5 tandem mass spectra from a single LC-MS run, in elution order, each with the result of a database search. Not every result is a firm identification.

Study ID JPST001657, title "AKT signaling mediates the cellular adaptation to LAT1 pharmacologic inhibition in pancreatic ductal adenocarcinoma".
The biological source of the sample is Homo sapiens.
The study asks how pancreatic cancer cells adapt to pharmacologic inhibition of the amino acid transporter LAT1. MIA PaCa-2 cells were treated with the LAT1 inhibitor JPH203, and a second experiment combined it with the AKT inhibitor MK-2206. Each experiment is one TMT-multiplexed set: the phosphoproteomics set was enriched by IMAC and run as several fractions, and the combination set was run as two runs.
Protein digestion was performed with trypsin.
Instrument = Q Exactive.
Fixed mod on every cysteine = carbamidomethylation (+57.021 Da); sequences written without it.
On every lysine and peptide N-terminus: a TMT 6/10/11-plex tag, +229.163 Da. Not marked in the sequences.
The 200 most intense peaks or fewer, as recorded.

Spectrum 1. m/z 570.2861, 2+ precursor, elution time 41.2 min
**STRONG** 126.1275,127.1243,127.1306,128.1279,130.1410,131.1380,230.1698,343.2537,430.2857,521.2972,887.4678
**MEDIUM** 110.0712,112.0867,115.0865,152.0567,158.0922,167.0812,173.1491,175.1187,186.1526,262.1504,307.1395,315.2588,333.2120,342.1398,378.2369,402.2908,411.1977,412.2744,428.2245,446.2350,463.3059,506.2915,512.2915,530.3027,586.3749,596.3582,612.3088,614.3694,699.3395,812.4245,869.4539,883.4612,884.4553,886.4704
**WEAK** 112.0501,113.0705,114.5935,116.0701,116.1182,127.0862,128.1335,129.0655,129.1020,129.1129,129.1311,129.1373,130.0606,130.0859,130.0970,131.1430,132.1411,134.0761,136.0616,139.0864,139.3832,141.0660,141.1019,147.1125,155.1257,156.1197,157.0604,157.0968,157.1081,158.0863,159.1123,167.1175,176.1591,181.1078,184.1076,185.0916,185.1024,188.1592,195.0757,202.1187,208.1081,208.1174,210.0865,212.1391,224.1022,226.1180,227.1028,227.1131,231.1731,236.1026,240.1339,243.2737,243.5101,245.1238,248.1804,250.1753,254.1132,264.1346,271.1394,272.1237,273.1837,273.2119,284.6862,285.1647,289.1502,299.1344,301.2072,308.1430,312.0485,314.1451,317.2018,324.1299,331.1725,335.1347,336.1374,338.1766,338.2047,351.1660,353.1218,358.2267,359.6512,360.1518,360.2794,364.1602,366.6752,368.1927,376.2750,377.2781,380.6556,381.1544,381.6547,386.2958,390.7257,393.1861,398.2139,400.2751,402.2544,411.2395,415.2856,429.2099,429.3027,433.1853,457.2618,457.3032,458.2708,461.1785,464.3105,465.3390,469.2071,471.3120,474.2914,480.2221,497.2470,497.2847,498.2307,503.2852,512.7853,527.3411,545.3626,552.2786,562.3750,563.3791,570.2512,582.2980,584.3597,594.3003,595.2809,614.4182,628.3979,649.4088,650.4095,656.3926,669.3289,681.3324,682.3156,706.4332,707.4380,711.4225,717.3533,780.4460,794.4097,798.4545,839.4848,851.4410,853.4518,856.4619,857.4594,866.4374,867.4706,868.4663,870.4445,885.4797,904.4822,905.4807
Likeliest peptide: LSPS[+79.9663]PSSR (90%); or LSPSPS[+79.9663]SR (5%)
The peaks do not settle the modification site.
Modifications: phosphorylation on S4; Chemical formula: C42[13C]4H80N12[15N]O18P; Precursor error: -0.9 ppm; Cleavages seen: 6 of 7; Measured neutral mass: 1138.558 Da; Order not shown by the fragments: P5-S6
Interpreted peaks for the first candidate: 175.1187 y1+; 262.1504 y2+; 446.2350 y4+; 343.2537 b1+; 430.2857 b2+; 527.3411 b3+; 157.1081 y1-H2O+; 158.0922 y1-NH3+; 245.1238 y2-NH3+; 331.1725 y3-H2O+; 428.2245 y4-H2O+; 429.2099 y4-NH3+; 612.3088 y6-H3PO4+; 699.3395 y7-H3PO4+; 412.2744 b2-H2O+; 596.3582 b4-H3PO4+; 780.4460 b6-H3PO4+; 867.4706 b7-H3PO4+; 315.2588 a1+; 402.2908 a2+; 521.2972 parent-H3PO4++; 254.1132 int(PSS-H2O); 272.1237 int(PSS); 112.0867 imm. R-NH3; 129.1129 imm. R; 230.1698 cleaved tag; 126.1275 reporter ion; 127.1243 reporter ion; 127.1306 reporter ion; 128.1279 reporter ion; 128.1335 reporter ion; 129.1311 reporter ion; 129.1373 reporter ion; 130.1410 reporter ion; 131.1380 reporter ion; 131.1430 reporter ion; 132.1411 reporter ion 13C; 231.1731 cleaved tag 13C; 868.4663 b7-H3PO4+ 13C

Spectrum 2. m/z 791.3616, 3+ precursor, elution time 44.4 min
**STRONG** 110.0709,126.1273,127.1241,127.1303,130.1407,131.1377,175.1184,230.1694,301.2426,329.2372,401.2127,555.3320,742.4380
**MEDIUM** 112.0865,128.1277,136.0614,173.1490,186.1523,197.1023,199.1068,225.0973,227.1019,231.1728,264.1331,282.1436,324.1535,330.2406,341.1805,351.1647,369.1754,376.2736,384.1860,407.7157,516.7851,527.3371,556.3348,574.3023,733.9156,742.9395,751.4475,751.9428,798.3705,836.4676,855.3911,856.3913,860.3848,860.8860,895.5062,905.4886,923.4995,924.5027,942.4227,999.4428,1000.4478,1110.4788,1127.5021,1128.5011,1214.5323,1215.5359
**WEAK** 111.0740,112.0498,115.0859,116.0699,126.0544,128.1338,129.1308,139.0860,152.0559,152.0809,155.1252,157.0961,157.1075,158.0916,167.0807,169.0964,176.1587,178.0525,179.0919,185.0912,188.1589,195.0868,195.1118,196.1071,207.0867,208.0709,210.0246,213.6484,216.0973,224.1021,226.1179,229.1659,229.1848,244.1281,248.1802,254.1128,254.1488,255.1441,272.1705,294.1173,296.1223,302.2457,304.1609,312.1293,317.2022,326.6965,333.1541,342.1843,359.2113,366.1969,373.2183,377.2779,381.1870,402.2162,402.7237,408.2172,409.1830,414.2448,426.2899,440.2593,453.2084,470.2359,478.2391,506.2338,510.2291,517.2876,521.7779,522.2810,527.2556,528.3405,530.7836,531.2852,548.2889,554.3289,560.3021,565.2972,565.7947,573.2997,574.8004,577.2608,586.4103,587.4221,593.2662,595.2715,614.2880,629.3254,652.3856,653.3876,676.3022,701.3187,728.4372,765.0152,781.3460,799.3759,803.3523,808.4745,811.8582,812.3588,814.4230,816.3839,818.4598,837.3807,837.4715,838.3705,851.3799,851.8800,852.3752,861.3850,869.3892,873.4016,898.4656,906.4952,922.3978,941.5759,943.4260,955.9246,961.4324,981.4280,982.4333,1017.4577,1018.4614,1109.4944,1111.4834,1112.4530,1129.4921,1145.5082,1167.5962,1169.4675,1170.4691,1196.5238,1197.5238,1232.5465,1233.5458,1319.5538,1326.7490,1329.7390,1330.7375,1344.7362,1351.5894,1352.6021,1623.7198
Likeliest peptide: VPEPPSSHSQGSGPSSGS[+79.9663]PER (95%)
Modifications: phosphorylation on S18; Chemical formula: C92[13C]4H152N28[15N]O39P; Precursor error: -0.6 ppm; Cleavages seen: 11 of 20; Species: Homo sapiens; Measured neutral mass: 2371.063 Da; Order not shown by the fragments: P5-S6, Q10-S18
Interpreted peaks: 175.1184 y1+; 304.1609 y2+; 401.2127 y3+; 329.2372 b1+; 426.2899 b2+; 555.3320 b3+; 652.3856 b4+; 836.4676 b6+; 923.4995 b7+; 530.7836 b8++; 574.3023 b9++; 157.1075 y1-H2O+; 158.0916 y1-NH3+; 384.1860 y3-NH3+; 470.2359 y4-H3PO4+; 527.2556 y5-H3PO4+; 264.1331 y5-H3PO4++; 614.2880 y6-H3PO4+; 701.3187 y7-H3PO4+; 351.1647 y7-H3PO4++; 798.3705 y8-H3PO4+; 855.3911 y9-H3PO4+; 942.4227 y10-H3PO4+; 999.4428 y11-H3PO4+; 1127.5021 y12-H3PO4+; 1214.5323 y13-H3PO4+; 1351.5894 y14-H3PO4+; 676.3022 y14-H3PO4++; 811.8582 y17-H3PO4++; 860.3848 y18-H3PO4++; 818.4598 b6-H2O+; 905.4886 b7-H2O+; 521.7779 b8-H2O++; 565.2972 b9-H2O++; 629.3254 b10-H2O++; 301.2426 a1+; 527.3371 a3+; 808.4745 a6+; 895.5062 a7+; 157.0961 int(PS-CO); 167.0807 int(PS-H2O); 185.0912 int(PS); 195.1118 int(PP); 197.1023 int(SH-CO); 199.1068 int(PE-CO); 207.0867 int(SH-H2O); 216.0973 int(SQ); 225.0973 int(SH); 227.1019 int(PE); 282.1436 int(PPS); 294.1173 int(SSH-H2O); 312.1293 int(SSH); 324.1535 int(PEP); 369.1754 int(PPSS); 409.1830 int(PSSH); 506.2338 int(PPSSH); 593.2662 int(PPSSHS); 595.2715 int(PEPPSS); 110.0709 imm. H; 112.0865 imm. R-NH3; 230.1694 cleaved tag; 126.1273 reporter ion; 127.1241 reporter ion; 127.1303 reporter ion; 128.1277 reporter ion; 128.1338 reporter ion; 129.1308 reporter ion; 130.1407 reporter ion; 131.1377 reporter ion; 111.0740 imm. H 13C; 231.1728 cleaved tag 13C; 302.2457 a1+ 13C; 330.2406 b1+ 13C; 402.2162 y3+ 13C; 522.2810 b8-H2O++ 13C; 528.3405 a3+ 13C; 531.2852 b8++ 13C; 556.3348 b3+ 13C; 565.7947 b9-H2O++ 13C; 574.8004 b9++ 13C; 653.3876 b4+ 13C; 799.3759 y8-H3PO4+ 13C; 812.3588 y17-H3PO4++ 13C; 837.4715 b6+ 13C; 856.3913 y9-H3PO4+ 13C; 860.8860 y18-H3PO4++ 13C; 861.3850 y18-H3PO4++ 13C2; 906.4952 b7-H2O+ 13C; 924.5027 b7+ 13C; 943.4260 y10-H3PO4+ 13C; 1000.4478 y11-H3PO4+ 13C; 1128.5011 y12-H3PO4+ 13C; 1215.5359 y13-H3PO4+ 13C; 1352.6021 y14-H3PO4+ 13C

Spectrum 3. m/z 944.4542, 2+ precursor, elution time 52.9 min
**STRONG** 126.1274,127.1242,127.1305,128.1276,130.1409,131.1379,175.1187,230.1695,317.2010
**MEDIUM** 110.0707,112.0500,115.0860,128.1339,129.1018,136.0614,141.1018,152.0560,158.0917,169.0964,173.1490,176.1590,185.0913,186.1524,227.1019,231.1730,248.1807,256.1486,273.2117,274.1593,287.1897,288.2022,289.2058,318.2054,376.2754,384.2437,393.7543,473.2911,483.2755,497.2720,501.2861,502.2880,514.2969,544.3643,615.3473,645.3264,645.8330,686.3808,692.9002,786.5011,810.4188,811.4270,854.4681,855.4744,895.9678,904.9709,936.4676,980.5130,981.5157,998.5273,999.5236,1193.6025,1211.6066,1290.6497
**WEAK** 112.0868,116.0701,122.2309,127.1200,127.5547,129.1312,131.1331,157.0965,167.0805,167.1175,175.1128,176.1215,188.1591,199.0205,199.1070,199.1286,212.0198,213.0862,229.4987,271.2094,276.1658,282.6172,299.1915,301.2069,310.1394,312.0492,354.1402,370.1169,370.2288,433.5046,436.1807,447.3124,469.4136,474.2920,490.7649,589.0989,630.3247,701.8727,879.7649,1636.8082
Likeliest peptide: SPSPPDGS[+79.9663]PAATPEIR (99%)
Modifications: phosphorylation on S8; Chemical formula: C75[13C]4H128N20[15N]O30P; Precursor error: -2.1 ppm; Cleavages seen: 9 of 15; Species: Homo sapiens; Measured neutral mass: 1886.894 Da; Order not shown by the fragments: P2-S3, P4-D6, G7-S8, P9-A10, P13-E14
Interpreted peaks: 175.1187 y1+; 288.2022 y2+; 514.2969 y4+; 615.3473 y5+; 686.3808 y6+; 854.4681 y8+; 317.2010 b1+; 501.2861 b3+; 810.4188 b6+; 158.0917 y1-NH3+; 497.2720 y4-NH3+; 980.5130 y10-H3PO4+; 490.7649 y10-H3PO4++; 645.3264 y13-H3PO4++; 483.2755 b3-H2O+; 936.4676 b8-H3PO4+; 473.2911 a3+; 310.1394 int(PPD); 112.0868 imm. R-NH3; 230.1695 cleaved tag; 126.1274 reporter ion; 127.1200 reporter ion; 127.1242 reporter ion; 127.1305 reporter ion; 128.1276 reporter ion; 128.1339 reporter ion; 129.1312 reporter ion; 130.1409 reporter ion; 131.1331 reporter ion; 131.1379 reporter ion; 176.1215 y1+ 13C; 231.1730 cleaved tag 13C; 318.2054 b1+ 13C; 474.2920 a3+ 13C; 502.2880 b3+ 13C; 645.8330 y13-H3PO4++ 13C; 811.4270 b6+ 13C; 855.4744 y8+ 13C; 981.5157 y10-H3PO4+ 13C

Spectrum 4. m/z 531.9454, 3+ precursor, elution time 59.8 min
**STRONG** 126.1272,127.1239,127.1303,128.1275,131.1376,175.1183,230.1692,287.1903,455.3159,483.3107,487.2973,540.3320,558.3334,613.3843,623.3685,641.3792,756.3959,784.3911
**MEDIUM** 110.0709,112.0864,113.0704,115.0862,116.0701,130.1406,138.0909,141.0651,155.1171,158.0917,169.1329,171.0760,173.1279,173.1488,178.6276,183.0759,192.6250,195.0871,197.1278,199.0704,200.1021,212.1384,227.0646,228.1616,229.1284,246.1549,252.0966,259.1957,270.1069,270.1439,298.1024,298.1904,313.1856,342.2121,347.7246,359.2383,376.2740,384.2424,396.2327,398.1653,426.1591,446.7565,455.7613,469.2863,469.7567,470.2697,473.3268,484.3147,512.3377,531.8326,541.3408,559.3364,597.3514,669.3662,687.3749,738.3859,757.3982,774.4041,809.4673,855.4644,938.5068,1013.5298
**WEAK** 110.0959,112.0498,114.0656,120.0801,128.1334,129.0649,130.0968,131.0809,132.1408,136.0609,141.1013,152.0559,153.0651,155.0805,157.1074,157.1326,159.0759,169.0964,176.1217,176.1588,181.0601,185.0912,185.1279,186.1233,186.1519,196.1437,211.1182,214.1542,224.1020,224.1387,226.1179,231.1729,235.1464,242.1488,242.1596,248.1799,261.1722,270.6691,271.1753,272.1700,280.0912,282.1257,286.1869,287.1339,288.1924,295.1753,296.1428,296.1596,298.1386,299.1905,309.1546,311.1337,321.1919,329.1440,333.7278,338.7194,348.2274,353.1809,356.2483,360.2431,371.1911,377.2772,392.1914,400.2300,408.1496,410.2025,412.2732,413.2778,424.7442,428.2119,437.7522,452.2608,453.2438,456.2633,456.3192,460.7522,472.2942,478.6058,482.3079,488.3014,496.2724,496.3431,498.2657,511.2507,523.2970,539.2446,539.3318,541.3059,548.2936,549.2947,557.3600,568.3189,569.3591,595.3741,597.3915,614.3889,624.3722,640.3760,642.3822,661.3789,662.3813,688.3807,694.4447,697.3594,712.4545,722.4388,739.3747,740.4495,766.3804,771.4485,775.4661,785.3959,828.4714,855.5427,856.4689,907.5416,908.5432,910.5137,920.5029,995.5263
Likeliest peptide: GPVGTVS[+79.9663]EAQLAR (99%)
Modifications: phosphorylation on S7; Chemical formula: C62[13C]4H114N18[15N]O24P; Precursor error: +1.1 ppm; Cleavages seen: 12 of 12; Species: Homo sapiens; Measured neutral mass: 1592.814 Da; Order not shown by the fragments: none
Interpreted peaks: 175.1183 y1+; 246.1549 y2+; 359.2383 y3+; 487.2973 y4+; 558.3334 y5+; 687.3749 y6+; 287.1903 b1+; 384.2424 b2+; 483.3107 b3+; 540.3320 b4+; 641.3792 b5+; 740.4495 b6+; 157.1074 y1-H2O+; 158.0917 y1-NH3+; 229.1284 y2-NH3+; 342.2121 y3-NH3+; 469.2863 y4-H2O+; 470.2697 y4-NH3+; 541.3059 y5-NH3+; 669.3662 y6-H2O+; 756.3959 y7-H3PO4+; 855.4644 y8-H3PO4+; 1013.5298 y10-H3PO4+; 623.3685 b5-H2O+; 722.4388 b6-H2O+; 809.4673 b7-H3PO4+; 938.5068 b8-H3PO4+; 259.1957 a1+; 356.2483 a2+; 455.3159 a3+; 512.3377 a4+; 613.3843 a5+; 712.4545 a6+; 131.0809 int(GT-CO); 141.0651 int(GT-H2O); 157.1326 int(LA-CO); 159.0759 int(GT); 169.1329 int(PV-CO); 185.1279 int(LA); 197.1278 int(PV); 200.1021 int(AQ); 214.1542 int(QL-CO); 242.1488 int(QL); 311.1337 int(EAQ-H2O); 313.1856 int(AQL); 329.1440 int(EAQ); 112.0864 imm. R-NH3; 230.1692 cleaved tag; 126.1272 reporter ion; 127.1239 reporter ion; 127.1303 reporter ion; 128.1275 reporter ion; 128.1334 reporter ion; 130.1406 reporter ion; 131.1376 reporter ion; 132.1408 reporter ion 13C; 176.1217 y1+ 13C; 231.1729 cleaved tag 13C; 288.1924 b1+ 13C; 360.2431 y3+ 13C; 456.3192 a3+ 13C; 484.3147 b3+ 13C; 488.3014 y4+ 13C; 559.3364 y5+ 13C; 614.3889 a5+ 13C; 624.3722 b5-H2O+ 13C; 642.3822 b5+ 13C; 688.3807 y6+ 13C; 757.3982 y7-H3PO4+ 13C; 856.4689 y8-H3PO4+ 13C

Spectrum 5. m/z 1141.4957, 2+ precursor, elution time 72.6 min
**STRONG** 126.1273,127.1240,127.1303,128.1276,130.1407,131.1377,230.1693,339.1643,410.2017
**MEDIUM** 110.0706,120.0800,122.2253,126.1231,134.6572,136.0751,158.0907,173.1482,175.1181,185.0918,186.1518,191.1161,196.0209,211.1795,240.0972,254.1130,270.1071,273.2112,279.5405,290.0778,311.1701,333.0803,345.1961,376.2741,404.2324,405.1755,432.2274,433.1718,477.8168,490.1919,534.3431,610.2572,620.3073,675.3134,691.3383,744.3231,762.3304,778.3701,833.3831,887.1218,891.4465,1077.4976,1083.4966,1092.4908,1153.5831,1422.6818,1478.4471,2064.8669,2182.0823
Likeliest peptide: DSS[+79.9663]TCPGDYVLSVSENSR (45%); or DSST[+79.9663]CPGDYVLSVSENSR (45%)
The peaks do not settle the modification site.
Species: Homo sapiens; Measured neutral mass: 2280.977 Da
Interpreted peaks for the first candidate: 175.1181 y1+; 691.3383 y6+; 778.3701 y7+; 891.4465 y8+; 1153.5831 y10+; 1422.6818 y13+; 345.1961 b1+; 432.2274 b2+; 158.0907 y1-NH3+; 833.3831 y15-H2O++; 762.3304 b5-H3PO4+; 404.2324 a2+; 270.1071 int(PGD); 433.1718 int(PGDY); 136.0751 imm. Y; 230.1693 cleaved tag; 126.1231 reporter ion; 126.1273 reporter ion; 127.1240 reporter ion; 127.1303 reporter ion; 128.1276 reporter ion; 130.1407 reporter ion; 131.1377 reporter ion